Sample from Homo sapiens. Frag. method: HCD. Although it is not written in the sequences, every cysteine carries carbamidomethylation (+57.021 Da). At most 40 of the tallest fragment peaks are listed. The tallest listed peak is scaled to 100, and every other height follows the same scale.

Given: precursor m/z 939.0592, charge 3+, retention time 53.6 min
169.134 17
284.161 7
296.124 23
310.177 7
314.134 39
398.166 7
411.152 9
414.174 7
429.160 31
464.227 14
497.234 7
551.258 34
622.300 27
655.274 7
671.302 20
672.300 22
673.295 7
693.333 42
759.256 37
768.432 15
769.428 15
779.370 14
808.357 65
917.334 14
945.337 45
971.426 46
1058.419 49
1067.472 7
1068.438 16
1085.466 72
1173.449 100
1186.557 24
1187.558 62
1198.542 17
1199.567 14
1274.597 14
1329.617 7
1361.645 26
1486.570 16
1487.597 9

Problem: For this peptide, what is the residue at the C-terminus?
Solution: Arginine, i.e. R.

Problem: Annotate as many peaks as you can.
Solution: 464.227 -> y4; 551.258 -> y5 +S; 622.300 -> y6 +A; 693.333 -> y7 +A; 808.357 -> y8 +D; 971.426 -> y9 +Y; 1085.466 -> y10 +N; 1198.542 -> y11 +L; 414.174 -> b3 +[Acetyl]-YAH; 759.256 -> b6 +DDD; 945.337 -> b7 +W; 1058.419 -> b8 +I; 1173.449 -> b9 +D; 1486.570 -> b12 +PTD; 1067.472 -> y10-H2O; 1068.438 -> y10-NH3; 917.334 -> a7; 296.124 -> internal-DPT-H2O; 314.134 -> internal-DPT; 429.160 -> internal-DPTD; 672.300 -> internal-PTDMLN

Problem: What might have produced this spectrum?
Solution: [Acetyl]-YAHDDDWIDPTDMLNYDAASGTMR (confident, 99%)

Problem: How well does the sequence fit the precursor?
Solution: The calculated m/z comes out at 939.0585, for an error of +0.7 ppm.

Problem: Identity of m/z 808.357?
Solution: The ion y8 gives the peak at m/z 808.357; it corresponds to the last 8 residues (DAASGTMR), charge 1+.